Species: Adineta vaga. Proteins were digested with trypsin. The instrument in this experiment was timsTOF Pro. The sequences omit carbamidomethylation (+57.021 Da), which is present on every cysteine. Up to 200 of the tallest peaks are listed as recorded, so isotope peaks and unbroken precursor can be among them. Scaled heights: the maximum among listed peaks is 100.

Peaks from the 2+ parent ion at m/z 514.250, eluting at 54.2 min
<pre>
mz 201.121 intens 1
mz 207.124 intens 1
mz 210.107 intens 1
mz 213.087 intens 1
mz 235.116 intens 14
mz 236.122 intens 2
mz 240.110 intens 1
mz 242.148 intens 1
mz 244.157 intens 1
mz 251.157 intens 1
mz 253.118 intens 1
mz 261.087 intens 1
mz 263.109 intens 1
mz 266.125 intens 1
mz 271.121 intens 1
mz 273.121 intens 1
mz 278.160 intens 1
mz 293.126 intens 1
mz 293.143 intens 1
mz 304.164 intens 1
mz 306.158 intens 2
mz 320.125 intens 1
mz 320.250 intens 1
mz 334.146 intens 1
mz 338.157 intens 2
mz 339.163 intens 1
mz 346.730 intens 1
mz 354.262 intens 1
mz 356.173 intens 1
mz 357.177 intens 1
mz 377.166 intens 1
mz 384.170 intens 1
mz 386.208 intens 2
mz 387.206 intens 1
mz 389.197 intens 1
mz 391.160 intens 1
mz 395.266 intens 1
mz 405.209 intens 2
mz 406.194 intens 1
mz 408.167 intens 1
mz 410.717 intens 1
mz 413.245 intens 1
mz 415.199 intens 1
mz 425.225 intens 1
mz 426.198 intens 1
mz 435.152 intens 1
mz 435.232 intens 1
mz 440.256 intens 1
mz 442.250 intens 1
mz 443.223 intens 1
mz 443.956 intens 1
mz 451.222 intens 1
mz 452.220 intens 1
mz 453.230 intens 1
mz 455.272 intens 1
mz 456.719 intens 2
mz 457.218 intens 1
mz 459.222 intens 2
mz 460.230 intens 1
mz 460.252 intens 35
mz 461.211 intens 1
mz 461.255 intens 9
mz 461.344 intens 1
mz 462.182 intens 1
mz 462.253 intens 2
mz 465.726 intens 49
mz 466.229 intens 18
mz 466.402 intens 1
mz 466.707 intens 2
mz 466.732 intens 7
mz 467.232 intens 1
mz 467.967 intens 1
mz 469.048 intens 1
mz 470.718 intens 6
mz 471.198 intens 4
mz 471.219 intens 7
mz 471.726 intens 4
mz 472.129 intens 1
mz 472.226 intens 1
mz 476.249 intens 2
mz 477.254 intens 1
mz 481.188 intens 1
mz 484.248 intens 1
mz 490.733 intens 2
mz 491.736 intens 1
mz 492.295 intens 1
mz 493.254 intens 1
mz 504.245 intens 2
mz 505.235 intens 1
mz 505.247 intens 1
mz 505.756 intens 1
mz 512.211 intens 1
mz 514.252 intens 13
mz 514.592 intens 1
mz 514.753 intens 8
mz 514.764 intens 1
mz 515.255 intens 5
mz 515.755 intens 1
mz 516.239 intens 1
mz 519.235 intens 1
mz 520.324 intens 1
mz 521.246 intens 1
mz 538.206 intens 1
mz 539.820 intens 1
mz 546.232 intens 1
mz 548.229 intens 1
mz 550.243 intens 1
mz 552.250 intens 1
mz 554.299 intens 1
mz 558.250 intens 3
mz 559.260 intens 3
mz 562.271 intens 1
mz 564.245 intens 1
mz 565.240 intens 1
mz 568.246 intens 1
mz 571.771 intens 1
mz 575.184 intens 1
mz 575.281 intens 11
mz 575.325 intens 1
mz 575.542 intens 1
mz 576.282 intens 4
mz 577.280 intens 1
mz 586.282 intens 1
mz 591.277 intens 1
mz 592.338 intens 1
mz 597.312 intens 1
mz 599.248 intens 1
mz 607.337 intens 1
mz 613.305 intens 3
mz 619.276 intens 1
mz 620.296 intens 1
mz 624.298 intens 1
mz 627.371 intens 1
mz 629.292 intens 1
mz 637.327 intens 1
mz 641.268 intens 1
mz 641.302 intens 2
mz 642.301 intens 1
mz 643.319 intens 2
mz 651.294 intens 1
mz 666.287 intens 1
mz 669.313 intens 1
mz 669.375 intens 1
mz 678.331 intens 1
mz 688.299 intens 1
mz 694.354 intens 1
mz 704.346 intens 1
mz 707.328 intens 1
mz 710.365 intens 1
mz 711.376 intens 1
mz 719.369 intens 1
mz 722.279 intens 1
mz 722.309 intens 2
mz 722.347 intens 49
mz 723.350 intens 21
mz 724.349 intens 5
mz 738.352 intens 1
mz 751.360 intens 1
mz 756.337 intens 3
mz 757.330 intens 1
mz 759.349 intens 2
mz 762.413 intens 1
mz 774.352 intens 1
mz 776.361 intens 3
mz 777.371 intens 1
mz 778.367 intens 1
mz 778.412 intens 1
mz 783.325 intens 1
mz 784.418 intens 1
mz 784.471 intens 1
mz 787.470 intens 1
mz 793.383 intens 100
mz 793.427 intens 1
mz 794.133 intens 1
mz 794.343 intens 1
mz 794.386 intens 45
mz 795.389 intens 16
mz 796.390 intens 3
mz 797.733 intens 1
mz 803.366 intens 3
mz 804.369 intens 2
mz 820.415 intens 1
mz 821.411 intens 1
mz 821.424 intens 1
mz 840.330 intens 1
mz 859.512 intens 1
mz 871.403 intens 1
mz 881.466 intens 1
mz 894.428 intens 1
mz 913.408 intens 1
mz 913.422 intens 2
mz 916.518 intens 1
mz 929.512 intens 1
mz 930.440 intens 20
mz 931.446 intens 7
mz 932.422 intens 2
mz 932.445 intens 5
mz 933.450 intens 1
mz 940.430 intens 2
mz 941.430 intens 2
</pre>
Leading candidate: PHAFDGLDR - 99%
PTMs: none
Calculated monoisotopic mass: 1026.4883 Da
Backbone bonds with an ion: 6 of 8
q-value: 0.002
Termini: one end was not made by the enzyme
Residues the ladder does not order: G6-L7, D8-R9
Fragment assignments: a2 (207.124), b2 (235.116), b2+i (236.122), y2-NH3 (273.121), a3 (278.160), b3 (306.158), internal FDG (320.125), internal HAF (356.173), y3-NH3 (386.208), internal AFDG (391.160), y4-H2O (442.250), y4-NH3 (443.223), b4 (453.230), y8-H2O²⁺ (456.719), y8-H2O²⁺+i (457.218), y4 (460.252), y4+i (461.255), y8²⁺ (465.726), y8²⁺+i (466.229), y8²⁺+2i (466.732), y8²⁺+3i (467.232), internal HAFD (471.198), precursor²⁺ (514.252), precursor²⁺+i (514.753), precursor²⁺+2i (515.255), precursor²⁺+3i (515.755), b5-H2O (550.243), y5-NH3 (558.250), b5 (568.246), y5 (575.281), y5+i (576.282), y6-H2O (704.346), a7 (710.365), y6 (722.347), y6+i (723.350), y6+2i (724.349), b7 (738.352), y7-NH3 (776.361), y7-NH3+i (777.371), y7 (793.383), y8-NH3 (913.422), y8 (930.440), y8+i (931.446), y8+2i (932.445), y8+3i (933.450)